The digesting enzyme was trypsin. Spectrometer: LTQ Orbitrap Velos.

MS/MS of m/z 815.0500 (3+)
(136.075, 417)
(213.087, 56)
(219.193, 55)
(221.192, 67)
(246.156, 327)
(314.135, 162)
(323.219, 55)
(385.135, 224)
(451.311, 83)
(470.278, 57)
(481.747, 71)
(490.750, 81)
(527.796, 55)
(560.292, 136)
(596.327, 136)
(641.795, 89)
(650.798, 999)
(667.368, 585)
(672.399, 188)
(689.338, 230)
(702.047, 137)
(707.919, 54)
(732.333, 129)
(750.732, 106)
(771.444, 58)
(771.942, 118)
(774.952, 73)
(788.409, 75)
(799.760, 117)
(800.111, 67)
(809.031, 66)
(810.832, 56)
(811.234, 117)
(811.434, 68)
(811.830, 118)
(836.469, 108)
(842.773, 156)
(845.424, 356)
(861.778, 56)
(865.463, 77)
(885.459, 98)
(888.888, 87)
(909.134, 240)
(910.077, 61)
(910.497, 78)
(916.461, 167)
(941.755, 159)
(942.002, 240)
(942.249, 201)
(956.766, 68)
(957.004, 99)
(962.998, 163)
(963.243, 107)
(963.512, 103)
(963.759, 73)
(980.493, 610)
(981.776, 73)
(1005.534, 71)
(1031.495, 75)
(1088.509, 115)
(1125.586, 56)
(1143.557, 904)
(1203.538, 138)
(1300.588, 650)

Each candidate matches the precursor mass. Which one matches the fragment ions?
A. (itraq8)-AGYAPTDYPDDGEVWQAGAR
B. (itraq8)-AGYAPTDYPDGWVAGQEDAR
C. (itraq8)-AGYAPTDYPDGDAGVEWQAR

Best fit: C

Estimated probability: 0.99
Assigned peaks: {"246.156": "y2", "560.292": "y4", "689.338": "y5", "788.409": "y6", "845.424": "y7", "916.461": "y8", "1031.495": "y9", "1088.509": "y10", "1203.538": "y11", "1300.588": "y12", "650.798": "y12++", "732.333": "y13++", "888.888": "y16++", "596.327": "b3", "667.368": "b4", "865.463": "b6", "980.493": "b7", "1143.557": "b8", "641.795": "y12-H2O++", "213.087": "PD internal", "314.135": "PTD internal", "385.135": "PDGD internal", "136.075": "Imm-Y"}